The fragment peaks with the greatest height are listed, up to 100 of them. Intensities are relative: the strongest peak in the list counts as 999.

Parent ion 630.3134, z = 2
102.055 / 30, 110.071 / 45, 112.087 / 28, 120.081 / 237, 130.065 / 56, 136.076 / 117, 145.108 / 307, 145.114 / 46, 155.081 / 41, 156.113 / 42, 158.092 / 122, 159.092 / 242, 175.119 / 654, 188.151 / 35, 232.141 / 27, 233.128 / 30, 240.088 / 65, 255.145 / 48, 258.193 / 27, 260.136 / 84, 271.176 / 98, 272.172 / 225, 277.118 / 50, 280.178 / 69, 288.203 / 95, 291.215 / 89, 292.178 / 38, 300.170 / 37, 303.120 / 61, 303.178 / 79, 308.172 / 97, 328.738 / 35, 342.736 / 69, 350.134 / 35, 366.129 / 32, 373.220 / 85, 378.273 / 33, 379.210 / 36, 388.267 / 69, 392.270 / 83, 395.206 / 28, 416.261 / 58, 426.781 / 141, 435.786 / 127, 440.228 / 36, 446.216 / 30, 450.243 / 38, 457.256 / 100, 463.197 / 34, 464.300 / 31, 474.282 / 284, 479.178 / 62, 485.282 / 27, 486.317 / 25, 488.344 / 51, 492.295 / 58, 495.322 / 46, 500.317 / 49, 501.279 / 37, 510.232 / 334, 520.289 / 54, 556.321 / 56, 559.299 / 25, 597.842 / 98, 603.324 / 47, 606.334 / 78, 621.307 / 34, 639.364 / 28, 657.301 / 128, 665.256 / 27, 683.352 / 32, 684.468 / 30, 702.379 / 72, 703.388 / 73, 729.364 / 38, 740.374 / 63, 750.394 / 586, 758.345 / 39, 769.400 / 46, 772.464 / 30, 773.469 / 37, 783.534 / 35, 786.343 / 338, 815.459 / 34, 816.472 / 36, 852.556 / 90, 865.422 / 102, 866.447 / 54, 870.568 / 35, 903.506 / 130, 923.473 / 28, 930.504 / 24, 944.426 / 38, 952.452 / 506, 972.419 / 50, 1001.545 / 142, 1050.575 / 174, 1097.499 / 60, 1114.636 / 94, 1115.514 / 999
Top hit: (+144.10)-YSDFEWLR 99%
Mods: an iTRAQ 4-plex tag on the N-terminus | Formula: C57[13C]3H82N13[15N]O16 | Calculated monoisotopic mass: 1258.6104 Da | Protein: Sorting nexin-3 (Snx3, O70492) | Location: 71-78 | Measured neutral mass: 1258.612 Da | Residues whose order the peaks leave open: none
Peak assignments:
y_1: 175.119
y_5: 750.394
y_7: 952.452
b_5: 786.343
b_3: 510.232
cleaved tag: 145.108
y_3: 474.282
W immonium: 159.092
F immonium: 120.081
b_4: 657.301
y_1-17: 158.092
Y immonium: 136.076
y_6: 865.422
y_3-17: 457.256
y_2-17: 271.176
b_1: 308.172
y_2: 288.203
a_1: 280.178
internal-SDFE: 479.178
b_6: 972.419
internal-FE: 277.118
y_4: 603.324
a_5: 758.345
a_6: 944.426
internal-WL: 300.170
internal-SDF: 350.134
internal-FEW: 463.197
p-18^2: 621.307
E immonium: 102.055
b_2: 395.206
R-17 immonium: 112.087

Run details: Origin (species): Mus musculus. Sample details: material: sperm; itraq mix: Cmtm4 knockout and wild type. Digestion was done with trypsin. The data come from Q Exactive.